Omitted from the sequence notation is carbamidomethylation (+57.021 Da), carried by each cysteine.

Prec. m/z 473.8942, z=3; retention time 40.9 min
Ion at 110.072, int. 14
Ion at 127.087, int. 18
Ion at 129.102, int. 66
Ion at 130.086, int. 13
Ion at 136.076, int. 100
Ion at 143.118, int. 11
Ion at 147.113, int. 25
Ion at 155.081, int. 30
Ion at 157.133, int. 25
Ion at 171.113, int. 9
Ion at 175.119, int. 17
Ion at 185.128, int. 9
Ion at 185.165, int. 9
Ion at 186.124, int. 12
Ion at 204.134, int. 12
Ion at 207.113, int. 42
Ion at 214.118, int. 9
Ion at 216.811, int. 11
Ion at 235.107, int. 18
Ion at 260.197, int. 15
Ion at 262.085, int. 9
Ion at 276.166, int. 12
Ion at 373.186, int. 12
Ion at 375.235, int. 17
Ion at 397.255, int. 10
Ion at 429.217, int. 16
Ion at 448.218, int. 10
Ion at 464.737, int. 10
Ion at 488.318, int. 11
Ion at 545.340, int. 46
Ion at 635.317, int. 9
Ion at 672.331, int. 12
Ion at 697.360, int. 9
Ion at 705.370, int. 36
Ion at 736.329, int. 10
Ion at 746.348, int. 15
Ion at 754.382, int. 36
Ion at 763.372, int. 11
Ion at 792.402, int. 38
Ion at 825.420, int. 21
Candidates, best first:
1. YAVNM(ox)AGGQDHLK | 0.99
Mods: oxidation on M5
Formula: C60H94N18O20S
Calculated monoisotopic mass: 1418.6612 Da
Intensity explained: 46%
Ion assignments:
y1: 147.113
y2: 260.197
y3: 397.255
y6: 697.360
y7: 754.382
y8: 825.420
b2: 235.107
b4: 448.218
y1-H2O: 129.102
y1-NH3: 130.086
a2: 207.113
Imm-H: 110.072
Imm-Y: 136.076

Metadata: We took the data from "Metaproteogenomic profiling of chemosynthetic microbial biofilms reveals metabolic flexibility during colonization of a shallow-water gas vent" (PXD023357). Proteins were cut into peptides with trypsin.